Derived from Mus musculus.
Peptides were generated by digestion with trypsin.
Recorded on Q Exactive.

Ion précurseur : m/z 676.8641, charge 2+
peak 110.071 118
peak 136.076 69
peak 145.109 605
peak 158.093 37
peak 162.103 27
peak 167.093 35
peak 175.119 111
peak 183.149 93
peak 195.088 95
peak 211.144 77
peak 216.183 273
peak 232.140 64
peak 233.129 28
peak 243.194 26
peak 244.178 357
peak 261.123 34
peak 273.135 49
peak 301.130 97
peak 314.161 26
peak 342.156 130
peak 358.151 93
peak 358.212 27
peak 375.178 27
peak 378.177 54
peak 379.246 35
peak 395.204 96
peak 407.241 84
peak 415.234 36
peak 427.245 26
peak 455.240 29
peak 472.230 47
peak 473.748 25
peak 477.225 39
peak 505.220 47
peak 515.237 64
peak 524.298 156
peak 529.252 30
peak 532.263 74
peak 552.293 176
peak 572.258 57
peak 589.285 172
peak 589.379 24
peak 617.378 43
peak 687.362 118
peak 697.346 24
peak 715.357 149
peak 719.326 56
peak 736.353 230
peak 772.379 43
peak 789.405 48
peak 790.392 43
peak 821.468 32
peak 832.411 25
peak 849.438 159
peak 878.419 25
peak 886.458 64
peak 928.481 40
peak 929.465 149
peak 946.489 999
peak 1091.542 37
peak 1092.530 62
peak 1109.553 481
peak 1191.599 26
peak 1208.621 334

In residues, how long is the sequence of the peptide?
It contains 10 residues.

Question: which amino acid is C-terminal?
Arginine (R).

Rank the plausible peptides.
(+144.10)-VYPLFGHYGR, 0.99

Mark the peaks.
m/z 175.119: y1
m/z 232.140: y2
m/z 395.204: y3
m/z 532.263: y4
m/z 589.285: y5
m/z 736.353: y6
m/z 849.438: y7
m/z 946.489: y8
m/z 473.748: y8^2+
m/z 1109.553: y9
m/z 244.178: b1
m/z 407.241: b2
m/z 617.378: b4
m/z 821.468: b6
m/z 158.093: y1-17
m/z 378.177: y3-17
m/z 515.237: y4-17
m/z 572.258: y5-17
m/z 719.326: y6-17
m/z 832.411: y7-17
m/z 929.465: y8-17
m/z 1092.530: y9-17
m/z 552.293: b8-18^2+
m/z 216.183: a1
m/z 379.246: a2
m/z 589.379: a4
m/z 167.093: internal-GH-28
m/z 183.149: internal-PL-28
m/z 195.088: internal-GH
m/z 211.144: internal-PL
m/z 233.129: internal-YP-28
m/z 261.123: internal-YP
m/z 273.135: internal-HY-28
m/z 301.130: internal-HY
m/z 342.156: internal-FGH
m/z 358.151: internal-GHY
m/z 358.212: internal-PLF
m/z 415.234: internal-PLFG
m/z 455.240: internal-LFGH
m/z 505.220: internal-FGHY
m/z 715.357: internal-PLFGHY
m/z 110.071: imm H
m/z 136.076: imm Y
m/z 145.109: cleaved tag

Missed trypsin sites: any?
Zero.

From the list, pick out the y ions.
y1, y2, y3, y4, y5, y6, y7, y8 and y9.